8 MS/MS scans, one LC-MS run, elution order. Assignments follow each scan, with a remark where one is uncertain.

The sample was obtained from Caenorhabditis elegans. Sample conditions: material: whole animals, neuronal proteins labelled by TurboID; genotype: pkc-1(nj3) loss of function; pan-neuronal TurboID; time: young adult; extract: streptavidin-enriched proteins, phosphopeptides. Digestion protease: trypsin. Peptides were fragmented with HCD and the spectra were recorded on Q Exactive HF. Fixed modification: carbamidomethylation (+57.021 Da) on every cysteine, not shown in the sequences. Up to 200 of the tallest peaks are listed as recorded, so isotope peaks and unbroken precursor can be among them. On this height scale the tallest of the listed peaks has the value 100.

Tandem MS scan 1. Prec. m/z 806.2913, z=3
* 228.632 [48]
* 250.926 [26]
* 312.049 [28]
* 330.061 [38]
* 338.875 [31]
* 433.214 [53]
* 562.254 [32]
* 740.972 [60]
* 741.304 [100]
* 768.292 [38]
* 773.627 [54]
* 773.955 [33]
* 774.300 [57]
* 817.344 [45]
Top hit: RFEENKDEGDS(+79.97)DGS(+79.97)EESGNR, 60%
Peak assignments:
mz,ion
433.214,b3
562.254,b4
773.627,prec-98^3+
773.955,prec-98^3+ iso1
817.344,y8-98

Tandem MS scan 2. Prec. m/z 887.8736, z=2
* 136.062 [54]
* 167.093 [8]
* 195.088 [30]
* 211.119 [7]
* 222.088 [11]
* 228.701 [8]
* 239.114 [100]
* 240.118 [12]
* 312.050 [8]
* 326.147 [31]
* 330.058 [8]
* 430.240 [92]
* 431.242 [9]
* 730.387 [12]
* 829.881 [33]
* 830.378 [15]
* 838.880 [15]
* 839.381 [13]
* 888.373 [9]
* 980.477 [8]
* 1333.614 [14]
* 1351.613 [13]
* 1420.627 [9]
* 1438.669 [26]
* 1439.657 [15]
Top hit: THSSS(+79.97)NTSYSNVPASR, 40%; alternatively THSSSNT(+79.97)SYSNVPASR, 25%; alternatively THSS(+79.97)SNTSYSNVPASR, 20%
Peak assignments under the best match:
mz,ion
211.119,a2
239.114,b2
240.118,b2 iso1
326.147,b3
430.240,y4
431.242,y4 iso1
730.387,y7
838.880,prec-98^2+
839.381,prec-98^2+ iso1
980.477,y9
1351.613,y13-98
1438.669,y14-98

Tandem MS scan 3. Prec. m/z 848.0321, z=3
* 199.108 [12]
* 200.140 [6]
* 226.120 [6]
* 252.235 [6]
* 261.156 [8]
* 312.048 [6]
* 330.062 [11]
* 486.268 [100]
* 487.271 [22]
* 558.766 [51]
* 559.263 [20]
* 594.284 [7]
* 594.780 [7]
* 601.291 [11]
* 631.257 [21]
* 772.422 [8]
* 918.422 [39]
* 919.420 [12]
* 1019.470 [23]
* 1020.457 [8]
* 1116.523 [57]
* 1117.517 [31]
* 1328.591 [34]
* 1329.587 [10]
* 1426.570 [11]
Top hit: AKVATTAEDS(+79.97)DGEAPTSTEDPQNK, 75%; alternatively AKVAT(+79.97)TAEDSDGEAPTSTEDPQNK, 5%; alternatively AKVATT(+79.97)AEDSDGEAPTSTEDPQNK, 5%
Peak assignments under the best match:
mz,ion
199.108,int(PT)
200.140,b2
226.120,int(PQ)
261.156,y2
486.268,y4
487.271,y4 iso1
558.766,y10^2+
559.263,y10^2+ iso1
594.284,y11^2+
594.780,y11^2+ iso1
601.291,y5
631.257,int(PTSTED)
772.422,b8
918.422,y8
919.420,y8 iso1
1019.470,y9
1116.523,y10
1117.517,y10 iso1
1328.591,b14-98
1329.587,b14-98 iso1
1426.570,b14

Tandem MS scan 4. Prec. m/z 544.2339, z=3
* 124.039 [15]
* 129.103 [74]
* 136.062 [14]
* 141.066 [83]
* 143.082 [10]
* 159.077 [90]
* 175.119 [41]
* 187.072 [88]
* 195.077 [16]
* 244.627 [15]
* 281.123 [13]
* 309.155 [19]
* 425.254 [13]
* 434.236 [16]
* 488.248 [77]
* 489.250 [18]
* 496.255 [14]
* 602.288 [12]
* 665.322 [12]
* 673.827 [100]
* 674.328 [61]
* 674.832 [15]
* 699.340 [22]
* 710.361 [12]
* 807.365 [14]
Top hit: GESTSRFS(+79.97)PNPSER, 50%; alternatively GESTS(+79.97)RFSPNPSER, 15%; alternatively GES(+79.97)TSRFSPNPSER, 15%; alternatively GEST(+79.97)SRFSPNPSER, 10%
Peak assignments under the best match:
mz,ion
159.077,a2
175.119,y1
187.072,b2
244.627,y4^2+
309.155,int(PNP)
488.248,y4
489.250,y4 iso1
602.288,y5
673.827,y12-98^2+
674.328,y12-98^2+ iso1
674.832,y12-98^2+ iso2
699.340,y6

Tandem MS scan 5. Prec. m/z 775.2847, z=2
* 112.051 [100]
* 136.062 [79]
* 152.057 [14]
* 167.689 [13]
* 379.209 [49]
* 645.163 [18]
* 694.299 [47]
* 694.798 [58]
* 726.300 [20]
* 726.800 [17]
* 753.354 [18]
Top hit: (+42.01)-M(+15.99)DSST(+79.97)HSTADFGR, 25%; alternatively (+42.01)-M(+15.99)DSS(+79.97)THSTADFGR, 20%; alternatively (+42.01)-M(+15.99)DS(+79.97)STHSTADFGR, 15%
Peak assignments under the best match:
mz,ion
379.209,y3
726.300,prec-98^2+
726.800,prec-98^2+ iso1
753.354,y7

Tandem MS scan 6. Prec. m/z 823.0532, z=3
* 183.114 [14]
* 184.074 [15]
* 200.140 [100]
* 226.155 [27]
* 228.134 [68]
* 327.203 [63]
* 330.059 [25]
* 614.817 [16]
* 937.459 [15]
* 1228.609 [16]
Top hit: NLVM(+15.99)EET(+79.97)PKTPEQEKEQNVK, 40%; alternatively NLVM(+15.99)EETPKT(+79.97)PEQEKEQNVK, 20%
Peak assignments under the best match:
mz,ion
200.140,a2
226.155,int(PK)
228.134,b2
327.203,b3
614.817,y10^2+
1228.609,y10

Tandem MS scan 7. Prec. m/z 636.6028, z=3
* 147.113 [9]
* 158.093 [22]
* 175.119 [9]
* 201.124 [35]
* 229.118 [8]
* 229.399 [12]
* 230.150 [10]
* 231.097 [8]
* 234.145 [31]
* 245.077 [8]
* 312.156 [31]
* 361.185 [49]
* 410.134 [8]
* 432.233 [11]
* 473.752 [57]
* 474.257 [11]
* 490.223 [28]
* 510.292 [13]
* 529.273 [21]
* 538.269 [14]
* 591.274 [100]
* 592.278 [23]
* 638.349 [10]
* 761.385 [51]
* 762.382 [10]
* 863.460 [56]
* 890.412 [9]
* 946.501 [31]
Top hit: TKS(+79.97)FTEDEEGLTEGER, 55%; alternatively TKSFT(+79.97)EDEEGLTEGER, 30%; alternatively T(+79.97)KSFTEDEEGLTEGER, 5%
Peak assignments under the best match:
mz,ion
158.093,y1-17
175.119,y1
230.150,b2
231.097,int(TE)
245.077,int(ED)
361.185,y3
490.223,y4
591.274,y5
592.278,y5 iso1
761.385,y7
762.382,y7 iso1
890.412,y8

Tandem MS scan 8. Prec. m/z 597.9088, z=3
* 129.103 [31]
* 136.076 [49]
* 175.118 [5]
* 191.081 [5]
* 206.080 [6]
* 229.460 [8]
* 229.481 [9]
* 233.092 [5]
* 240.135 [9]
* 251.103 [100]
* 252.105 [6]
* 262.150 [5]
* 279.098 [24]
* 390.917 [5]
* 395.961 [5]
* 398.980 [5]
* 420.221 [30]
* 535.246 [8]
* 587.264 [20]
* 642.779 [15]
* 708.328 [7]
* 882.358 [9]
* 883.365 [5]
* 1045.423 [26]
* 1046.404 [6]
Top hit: DYLEKYS(+79.97)DYDGTSR, 99%
Mods: phosphorylation on S7; Elemental formula: C74H107N18O32P; Backbone bonds with an ion: 5 of 13
Peak assignments:
mz,ion
136.076,imm. Y
175.118,y1
251.103,a2
252.105,a2 iso1
262.150,y2
279.098,b2
420.221,y4
535.246,y5
587.264,y10-98^2+
708.328,y12-98^2+
882.358,y8-98
883.365,y8-98 iso1
1045.423,y9-98